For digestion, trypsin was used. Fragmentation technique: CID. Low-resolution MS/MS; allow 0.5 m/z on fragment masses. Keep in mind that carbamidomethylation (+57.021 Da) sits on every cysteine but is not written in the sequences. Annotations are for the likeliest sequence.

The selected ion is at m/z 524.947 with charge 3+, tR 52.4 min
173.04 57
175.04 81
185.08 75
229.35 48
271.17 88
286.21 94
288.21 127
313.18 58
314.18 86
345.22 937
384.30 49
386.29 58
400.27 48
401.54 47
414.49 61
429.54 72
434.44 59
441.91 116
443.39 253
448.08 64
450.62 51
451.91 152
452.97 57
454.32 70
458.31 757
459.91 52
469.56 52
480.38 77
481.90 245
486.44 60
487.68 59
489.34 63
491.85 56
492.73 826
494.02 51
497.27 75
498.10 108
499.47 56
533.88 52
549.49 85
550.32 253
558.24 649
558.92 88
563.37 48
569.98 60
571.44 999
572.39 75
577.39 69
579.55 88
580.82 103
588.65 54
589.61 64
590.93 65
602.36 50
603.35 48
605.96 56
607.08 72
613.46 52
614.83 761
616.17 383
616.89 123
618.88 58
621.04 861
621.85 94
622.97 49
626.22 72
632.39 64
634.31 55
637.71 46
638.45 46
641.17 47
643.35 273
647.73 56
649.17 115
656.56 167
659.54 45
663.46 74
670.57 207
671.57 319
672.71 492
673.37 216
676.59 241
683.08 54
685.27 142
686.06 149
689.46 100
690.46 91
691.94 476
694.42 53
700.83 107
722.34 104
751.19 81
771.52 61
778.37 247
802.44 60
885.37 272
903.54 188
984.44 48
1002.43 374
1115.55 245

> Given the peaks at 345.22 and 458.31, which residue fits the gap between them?
The gap comes to 113.09. The residue that fits is leucine or isoleucine (L/I), residue mass 113.08.

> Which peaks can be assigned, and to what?
175.04 [y1 +R] | 288.21 [y2 +L] | 345.22 [y3 +G] | 458.31 [y4 +I] | 571.44 [y5 +I] | 286.21 [y5 2+] | 670.57 [y6 +V] | 771.52 [y7 +T] | 386.29 [y7 2+] | 700.83 [y13 2+] | 173.04 [b2 +TA] | 673.37 [b7] | 802.44 [b8 +E] | 903.54 [b9 +T] | 1002.43 [b10 +V] | 1115.55 [b11 +I] | 558.24 [b11 2+] | 614.83 [b12 2+ +I] | 643.35 [b13 2+ +G] | 271.17 [y2-NH3] | 441.91 [y8-H2O 2+] | 656.56 [y12-H2O 2+] | 885.37 [b9-H2O] | 443.39 [b9-H2O 2+] | 984.44 [b10-H2O] | 492.73 [b10-H2O 2+] | 549.49 [b11-H2O 2+]

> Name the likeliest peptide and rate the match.
TAAGENEETVIIGLR
Chance of being right: 99%
Competing matches: -

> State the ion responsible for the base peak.
The ion at m/z 571.44 is y5, corresponding to the last 5 residues (IIGLR), charge 1+.

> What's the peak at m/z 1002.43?
m/z 1002.43 is labelled b10, which refers to the first 10 residues (TAAGENEETV), charge 1+.

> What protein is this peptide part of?
Metal transporter CNNM2 (Cnnm2, Q3TWN3, Mus musculus), residues 64 to 78 (shared; other genes: 1).

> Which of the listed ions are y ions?
y1, y2, y3, y4, y5, y6, y7 and y13.